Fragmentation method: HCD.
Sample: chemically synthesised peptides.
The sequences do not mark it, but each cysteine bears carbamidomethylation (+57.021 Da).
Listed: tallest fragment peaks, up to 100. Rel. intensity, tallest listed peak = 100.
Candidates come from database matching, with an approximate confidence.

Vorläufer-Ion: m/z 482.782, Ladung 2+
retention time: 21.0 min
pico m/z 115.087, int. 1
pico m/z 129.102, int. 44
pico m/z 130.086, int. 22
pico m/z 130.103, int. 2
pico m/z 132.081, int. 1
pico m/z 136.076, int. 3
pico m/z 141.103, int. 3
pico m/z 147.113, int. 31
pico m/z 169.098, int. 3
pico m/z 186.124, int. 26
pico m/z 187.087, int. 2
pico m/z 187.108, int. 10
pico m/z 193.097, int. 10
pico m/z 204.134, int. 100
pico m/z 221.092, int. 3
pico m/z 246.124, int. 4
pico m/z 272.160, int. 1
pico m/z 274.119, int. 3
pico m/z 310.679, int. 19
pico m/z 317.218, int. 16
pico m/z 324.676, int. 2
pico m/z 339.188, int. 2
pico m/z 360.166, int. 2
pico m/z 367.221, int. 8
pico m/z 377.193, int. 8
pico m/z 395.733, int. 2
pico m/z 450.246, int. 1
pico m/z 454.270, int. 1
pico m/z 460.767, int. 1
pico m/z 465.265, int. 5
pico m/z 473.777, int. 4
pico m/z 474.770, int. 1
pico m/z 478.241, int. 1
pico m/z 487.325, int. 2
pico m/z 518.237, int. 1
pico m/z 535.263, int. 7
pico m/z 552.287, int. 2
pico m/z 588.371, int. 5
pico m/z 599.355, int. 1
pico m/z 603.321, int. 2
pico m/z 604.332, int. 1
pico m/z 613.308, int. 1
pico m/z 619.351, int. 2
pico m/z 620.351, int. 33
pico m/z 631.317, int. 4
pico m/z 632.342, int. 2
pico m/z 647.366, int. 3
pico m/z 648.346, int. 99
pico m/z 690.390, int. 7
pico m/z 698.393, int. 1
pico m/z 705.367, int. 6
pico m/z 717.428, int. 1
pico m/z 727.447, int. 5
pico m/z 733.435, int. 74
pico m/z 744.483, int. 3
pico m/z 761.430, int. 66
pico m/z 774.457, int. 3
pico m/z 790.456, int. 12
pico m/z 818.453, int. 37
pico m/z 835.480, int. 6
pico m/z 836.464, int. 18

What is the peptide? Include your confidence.
- GYRTGLIGK - high

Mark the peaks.
129.10,y_1-H2O
130.09,y_1-NH3
136.08,immonium Y
147.11,y_1
186.12,y_2-H2O
187.11,y_2-NH3
193.10,a_2
204.13,y_2
221.09,b_2
272.16,int(TGL)
317.22,y_3
324.68,b_6(2+)
360.17,b_3-NH3
377.19,b_3
450.25,a_4
454.27,y_8(2+)
473.78,parent-H2O(2+)
478.24,b_4
487.33,y_5
518.24,b_5-NH3
535.26,b_5
588.37,y_6
620.35,a_6
631.32,b_6-NH3
648.35,b_6
727.45,y_7-NH3
733.44,a_7
761.43,b_7
790.46,a_8
818.45,b_8

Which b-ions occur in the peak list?
b2, b3, b4, b5, b6, b7 and b8.

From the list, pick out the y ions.
y1, y2, y3, y5, y6 and y8.